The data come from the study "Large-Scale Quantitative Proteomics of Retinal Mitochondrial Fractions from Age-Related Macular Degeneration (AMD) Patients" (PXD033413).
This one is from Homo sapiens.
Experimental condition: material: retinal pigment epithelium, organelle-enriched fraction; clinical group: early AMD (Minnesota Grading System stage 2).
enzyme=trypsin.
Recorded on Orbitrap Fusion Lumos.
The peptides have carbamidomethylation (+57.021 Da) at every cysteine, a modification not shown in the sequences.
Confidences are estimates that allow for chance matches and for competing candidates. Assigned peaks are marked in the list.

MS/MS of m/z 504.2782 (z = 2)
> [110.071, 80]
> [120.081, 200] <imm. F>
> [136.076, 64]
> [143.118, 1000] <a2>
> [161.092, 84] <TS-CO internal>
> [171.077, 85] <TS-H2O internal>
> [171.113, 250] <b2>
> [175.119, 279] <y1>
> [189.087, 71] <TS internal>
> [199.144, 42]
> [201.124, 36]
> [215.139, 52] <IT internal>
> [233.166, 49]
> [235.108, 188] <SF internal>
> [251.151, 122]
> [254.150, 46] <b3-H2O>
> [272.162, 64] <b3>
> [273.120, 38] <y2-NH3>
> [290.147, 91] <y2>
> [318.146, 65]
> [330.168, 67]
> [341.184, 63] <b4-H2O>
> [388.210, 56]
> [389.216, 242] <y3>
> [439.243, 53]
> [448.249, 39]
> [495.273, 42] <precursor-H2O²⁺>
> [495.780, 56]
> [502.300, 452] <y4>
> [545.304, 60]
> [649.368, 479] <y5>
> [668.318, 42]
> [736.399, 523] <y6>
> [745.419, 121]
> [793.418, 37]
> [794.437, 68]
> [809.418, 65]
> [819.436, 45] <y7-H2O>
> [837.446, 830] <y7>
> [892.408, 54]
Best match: GITSFLVDR - 99%
PTMs: none; Theoretical neutral mass: 1006.5447 Da; Share of listed intensity explained: 81%; Protein: Short/branched chain specific acyl-CoA dehydrogenase, mitochondrial (ACADSB, P45954); Location: 231-239; Precursor neutral mass: 1006.542 Da; Stretches of unproven order: G1-I2